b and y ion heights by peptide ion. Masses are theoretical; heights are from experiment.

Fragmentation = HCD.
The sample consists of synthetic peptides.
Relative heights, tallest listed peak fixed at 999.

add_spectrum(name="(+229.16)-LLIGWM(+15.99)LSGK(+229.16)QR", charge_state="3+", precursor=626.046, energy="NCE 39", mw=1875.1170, peak_list=[
    (343.254, 999, "b1"),
    (456.338, 999, "b2"),
    (569.422, 666, "b3"),
    (175.119, 624, "y1"),
    (812.523, 416, "b5"),
    (787.481, 333, "b10^2+"),
    (804.489, 291, "y5"),
    (459.290, 250, "y6^2+"),
    (359.232, 208, "y4^2+"),
    (402.748, 166, "y5^2+"),
    (717.457, 166, "y4"),
    (767.442, 166, "y11^2+"),
    (917.573, 166, "y6"),
    (654.358, 125, "y9^2+"),
    (303.178, 83, "y2"),
    (710.900, 83, "y10^2+"),
    (851.510, 83, "b11^2+"),
    (959.559, 42, "b6")
])

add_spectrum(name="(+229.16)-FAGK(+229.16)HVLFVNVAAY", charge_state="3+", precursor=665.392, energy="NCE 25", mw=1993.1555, peak_list=[
    (871.530, 999, "b12^2+"),
    (786.477, 963, "b10^2+"),
    (836.011, 713, "b11^2+"),
    (729.455, 571, "b9^2+"),
    (182.081, 464, "y1"),
    (253.118, 464, "y2"),
    (907.048, 464, "b13^2+"),
    (679.921, 357, "b8^2+"),
    (606.387, 321, "b7^2+"),
    (549.845, 250, "b6^2+"),
    (324.155, 107, "y3"),
    (500.311, 71, "b5^2+")
])

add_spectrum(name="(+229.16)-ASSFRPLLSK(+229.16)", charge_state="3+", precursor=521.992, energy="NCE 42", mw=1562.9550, peak_list=[
    (463.308, 999, "y2"),
    (576.392, 689, "y3"),
    (786.529, 659, "y5"),
    (475.271, 649, "b3"),
    (376.276, 609, "y1"),
    (389.724, 400, "b5^2+"),
    (388.239, 220, "b2"),
    (622.340, 210, "b4"),
    (301.207, 200, "b1"),
    (689.476, 200, "y4"),
    (632.385, 140, "y9^2+"),
    (551.335, 80, "b8^2+"),
    (594.851, 60, "b9^2+"),
    (494.793, 50, "b7^2+"),
    (545.353, 50, "y7^2+"),
    (393.768, 40, "y5^2+"),
    (588.869, 40, "y8^2+"),
    (345.242, 30, "y4^2+"),
    (438.250, 30, "b6^2+"),
    (471.819, 20, "y6^2+"),
    (778.441, 20, "b5")
])

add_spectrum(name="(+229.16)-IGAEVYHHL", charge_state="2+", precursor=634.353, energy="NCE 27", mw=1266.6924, peak_list=[
    (269.161, 999, "y2"),
    (568.806, 809, "b8^2+"),
    (999.546, 529, "b7"),
    (862.487, 340, "b6"),
    (500.277, 310, "b7^2+"),
    (406.220, 160, "y3"),
    (699.424, 160, "b5"),
    (600.355, 120, "b4"),
    (343.254, 70, "b1"),
    (668.352, 40, "y5"),
    (925.453, 30, "y8"),
    (471.313, 20, "b3"),
    (400.276, 10, "b2")
])